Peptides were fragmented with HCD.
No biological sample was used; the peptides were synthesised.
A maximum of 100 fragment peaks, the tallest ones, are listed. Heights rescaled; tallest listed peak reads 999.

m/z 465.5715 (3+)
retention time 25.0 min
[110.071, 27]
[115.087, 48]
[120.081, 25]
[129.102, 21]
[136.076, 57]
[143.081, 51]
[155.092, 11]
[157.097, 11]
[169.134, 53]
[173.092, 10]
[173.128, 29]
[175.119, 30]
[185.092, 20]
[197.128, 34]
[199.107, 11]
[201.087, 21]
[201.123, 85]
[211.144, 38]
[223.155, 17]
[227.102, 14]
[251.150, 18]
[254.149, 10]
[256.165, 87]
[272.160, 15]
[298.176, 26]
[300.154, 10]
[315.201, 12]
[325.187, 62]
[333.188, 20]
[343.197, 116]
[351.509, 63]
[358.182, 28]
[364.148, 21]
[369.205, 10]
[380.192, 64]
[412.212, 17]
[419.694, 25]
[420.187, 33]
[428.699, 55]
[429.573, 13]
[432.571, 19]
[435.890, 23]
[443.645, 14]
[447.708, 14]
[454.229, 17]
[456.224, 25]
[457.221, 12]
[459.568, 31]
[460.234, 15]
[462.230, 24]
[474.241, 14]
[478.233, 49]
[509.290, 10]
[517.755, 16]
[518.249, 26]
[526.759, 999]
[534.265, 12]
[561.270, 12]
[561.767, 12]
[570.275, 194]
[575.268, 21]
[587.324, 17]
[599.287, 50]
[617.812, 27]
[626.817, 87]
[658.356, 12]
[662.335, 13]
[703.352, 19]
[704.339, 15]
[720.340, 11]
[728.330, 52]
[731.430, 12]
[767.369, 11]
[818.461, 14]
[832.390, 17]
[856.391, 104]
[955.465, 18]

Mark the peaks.
175.119 = y1 | 333.188 = y3 | 462.230 = y4 | 599.287 = y5 | 728.330 = y6 | 856.391 = y7 | 428.699 = y7²⁺ | 955.465 = y8 | 478.233 = y8²⁺ | 526.759 = y9²⁺ | 570.275 = y10²⁺ | 626.817 = y11²⁺ | 662.335 = y12²⁺ | 143.081 = b2 | 256.165 = b3 | 343.197 = b4 | 419.694 = y7-H2O²⁺ | 420.187 = y7-NH3²⁺ | 517.755 = y9-H2O²⁺ | 518.249 = y9-NH3²⁺ | 561.270 = y10-H2O²⁺ | 561.767 = y10-NH3²⁺ | 617.812 = y11-H2O²⁺ | 325.187 = b4-H2O | 115.087 = a2 | 315.201 = a4 | 459.568 = p-H2O³⁺ | 157.097 = int. SP-CO | 169.134 = int. PV-CO | 173.128 = int. LS-CO | 185.092 = int. SP | 197.128 = int. PV | 201.123 = int. LS | 254.149 = int. ALS-H2O | 272.160 = int. ALS | 298.176 = int. LSP | 454.229 = int. PVQE | 110.071 = immonium H

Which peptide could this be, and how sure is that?
AALSPVQEHETGR (near certain, 99%)

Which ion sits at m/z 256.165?
The ion observed at m/z 256.165 is b3. It represents the first 3 residues (AAL), charge 1+.

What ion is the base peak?
m/z 526.759 = y9²⁺; the last 9 residues (PVQEHETGR), charge 2+.